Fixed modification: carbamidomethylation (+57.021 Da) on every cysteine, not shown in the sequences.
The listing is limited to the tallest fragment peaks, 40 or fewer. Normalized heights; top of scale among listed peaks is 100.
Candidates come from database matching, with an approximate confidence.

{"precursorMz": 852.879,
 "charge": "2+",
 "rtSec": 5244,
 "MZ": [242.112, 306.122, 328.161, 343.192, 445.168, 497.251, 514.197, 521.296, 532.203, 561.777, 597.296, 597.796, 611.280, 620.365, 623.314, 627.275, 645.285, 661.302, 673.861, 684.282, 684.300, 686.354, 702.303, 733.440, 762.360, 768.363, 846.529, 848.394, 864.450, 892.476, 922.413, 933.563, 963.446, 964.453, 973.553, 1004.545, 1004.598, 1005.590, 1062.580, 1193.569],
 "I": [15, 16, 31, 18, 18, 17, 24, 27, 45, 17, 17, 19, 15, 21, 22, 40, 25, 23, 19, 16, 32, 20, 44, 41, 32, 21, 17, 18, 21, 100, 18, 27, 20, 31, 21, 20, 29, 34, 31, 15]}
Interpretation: M[Oxidation]WPLAFGSGMGLGMAY 0.40; or MW[Oxidation]PLAFGSGMGLGMAY 0.10; or something else 0.50
Fragment ions (top candidate):
a(2)	306.12
b(5)-18	597.30
y(6)	611.28
b(6)	762.36
b(9)	963.45

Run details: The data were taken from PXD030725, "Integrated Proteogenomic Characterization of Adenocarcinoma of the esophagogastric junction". The analysed material came from Homo sapiens. Recorded for this sample: material: esophagogastric junction tissue. Enzyme: trypsin. Note that the instrument was autoflex.